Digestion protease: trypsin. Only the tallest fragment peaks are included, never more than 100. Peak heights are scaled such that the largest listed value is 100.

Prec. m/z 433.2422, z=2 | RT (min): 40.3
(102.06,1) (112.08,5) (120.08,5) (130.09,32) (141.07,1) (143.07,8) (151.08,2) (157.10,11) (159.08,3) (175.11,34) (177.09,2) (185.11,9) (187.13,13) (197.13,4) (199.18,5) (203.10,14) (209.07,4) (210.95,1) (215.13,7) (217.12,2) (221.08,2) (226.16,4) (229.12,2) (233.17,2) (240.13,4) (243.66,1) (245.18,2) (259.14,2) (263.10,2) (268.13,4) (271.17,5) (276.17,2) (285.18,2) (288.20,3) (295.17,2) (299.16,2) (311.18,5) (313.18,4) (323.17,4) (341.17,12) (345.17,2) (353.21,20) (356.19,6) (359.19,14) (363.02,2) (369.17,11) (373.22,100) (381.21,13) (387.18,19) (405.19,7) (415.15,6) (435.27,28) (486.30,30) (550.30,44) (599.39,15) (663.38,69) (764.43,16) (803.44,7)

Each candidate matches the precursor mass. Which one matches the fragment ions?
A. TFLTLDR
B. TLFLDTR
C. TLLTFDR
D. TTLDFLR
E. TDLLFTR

D, peptide TTLDFLR.

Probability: 0.95
Annotated peaks: 288.20 -> y_2; 435.27 -> y_3; 550.30 -> y_4; 663.38 -> y_5; 764.43 -> y_6; 203.10 -> b_2; 120.08 -> immonium F